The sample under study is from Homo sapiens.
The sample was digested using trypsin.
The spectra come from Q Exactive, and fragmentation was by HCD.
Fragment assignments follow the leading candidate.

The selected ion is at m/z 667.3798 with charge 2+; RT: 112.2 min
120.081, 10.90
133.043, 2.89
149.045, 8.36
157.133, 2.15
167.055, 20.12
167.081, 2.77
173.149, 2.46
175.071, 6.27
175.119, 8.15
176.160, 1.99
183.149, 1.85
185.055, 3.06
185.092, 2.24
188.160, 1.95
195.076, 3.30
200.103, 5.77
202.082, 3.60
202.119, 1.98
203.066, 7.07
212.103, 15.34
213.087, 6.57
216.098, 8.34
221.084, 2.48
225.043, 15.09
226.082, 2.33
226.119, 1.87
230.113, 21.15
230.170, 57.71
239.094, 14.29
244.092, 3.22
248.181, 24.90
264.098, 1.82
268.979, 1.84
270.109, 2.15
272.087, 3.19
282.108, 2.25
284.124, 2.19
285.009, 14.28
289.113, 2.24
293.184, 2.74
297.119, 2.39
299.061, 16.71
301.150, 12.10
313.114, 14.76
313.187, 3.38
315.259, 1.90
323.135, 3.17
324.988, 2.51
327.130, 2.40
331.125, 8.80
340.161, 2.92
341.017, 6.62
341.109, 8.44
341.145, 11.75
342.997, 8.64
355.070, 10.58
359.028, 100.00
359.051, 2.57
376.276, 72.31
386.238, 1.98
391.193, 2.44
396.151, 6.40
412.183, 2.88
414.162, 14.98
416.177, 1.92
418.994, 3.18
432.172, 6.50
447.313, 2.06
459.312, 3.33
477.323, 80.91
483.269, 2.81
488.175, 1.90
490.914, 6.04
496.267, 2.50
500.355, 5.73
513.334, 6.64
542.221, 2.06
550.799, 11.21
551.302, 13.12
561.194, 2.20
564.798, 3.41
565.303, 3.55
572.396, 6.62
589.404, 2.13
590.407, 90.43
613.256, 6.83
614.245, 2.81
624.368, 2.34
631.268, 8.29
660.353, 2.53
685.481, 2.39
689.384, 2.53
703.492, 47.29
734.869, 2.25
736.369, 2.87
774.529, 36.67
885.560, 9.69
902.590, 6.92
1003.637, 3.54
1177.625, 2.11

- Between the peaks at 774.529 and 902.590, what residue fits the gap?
  Measured gap 128.061 versus residue mass 128.059: a match to glutamine (Q).

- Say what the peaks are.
  590.407,y3
477.323,y2
376.276,y1
230.170,cleaved tag
703.492,y4
774.529,y5
230.113,QT internal
212.103,QT-H2O internal
414.162,b4-H2O
313.114,b3-H2O
301.150,TQA internal
885.560,y6-NH3
331.125,b3
216.098,SQ internal
631.268,b6
203.066,b2
902.590,y6
613.256,b6-H2O
572.396,y3-H2O
432.172,b4
175.071,a2
200.103,QA internal
1003.637,y7
313.187,QAI internal
459.312,y2-H2O
185.055,b2-H2O
614.245,b6-NH3
685.481,y4-H2O
542.221,b5-H2O
202.119,QT-CO internal

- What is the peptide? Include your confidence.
  DSQTQAILTK[TMT6plex]
How sure: 0.99